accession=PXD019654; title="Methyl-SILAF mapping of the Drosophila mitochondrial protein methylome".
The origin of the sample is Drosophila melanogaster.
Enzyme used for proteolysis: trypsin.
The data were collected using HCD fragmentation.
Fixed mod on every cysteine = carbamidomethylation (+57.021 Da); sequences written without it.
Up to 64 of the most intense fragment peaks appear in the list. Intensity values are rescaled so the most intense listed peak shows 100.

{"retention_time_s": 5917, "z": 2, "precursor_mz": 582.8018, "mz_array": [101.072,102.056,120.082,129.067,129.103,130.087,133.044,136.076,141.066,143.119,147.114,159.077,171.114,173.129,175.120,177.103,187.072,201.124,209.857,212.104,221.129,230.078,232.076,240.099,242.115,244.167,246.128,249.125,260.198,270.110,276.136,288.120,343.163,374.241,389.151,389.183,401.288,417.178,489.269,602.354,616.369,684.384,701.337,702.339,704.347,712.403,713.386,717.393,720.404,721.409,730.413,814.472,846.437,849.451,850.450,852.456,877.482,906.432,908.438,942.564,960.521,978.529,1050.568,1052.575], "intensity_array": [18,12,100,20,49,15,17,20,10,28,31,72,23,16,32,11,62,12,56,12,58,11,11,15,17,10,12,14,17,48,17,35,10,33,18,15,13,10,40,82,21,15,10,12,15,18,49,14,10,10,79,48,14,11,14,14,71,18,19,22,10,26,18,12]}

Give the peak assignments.
y1 (147.114) | y2 (260.198) | y3 (374.241) | y4 (489.269) | y5 (602.354) | y6 (730.413) | y7 (877.482) | y8 (978.529) | b2 (187.072) | b3 (288.120) | y1-H2O (129.103) | y1-NH3 (130.087) | y6-H2O (712.403) | y6-NH3 (713.386) | y8-H2O (960.521) | b3-H2O (270.110) | b4-H2O (417.178) | a2 (159.077) | internal TF-CO (221.129) | internal DN (230.078) | internal TF (249.125) | internal FQ (276.136) | internal LDN (343.163) | imm(Q) (101.072) | imm(F) (120.082)

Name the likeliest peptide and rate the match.
DATFQLDNLK (prob. 99%)

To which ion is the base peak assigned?
The signal at m/z 120.082 corresponds to imm(F), namely the immonium ion of phenylalanine.

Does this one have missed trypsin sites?
Missed sites: 0.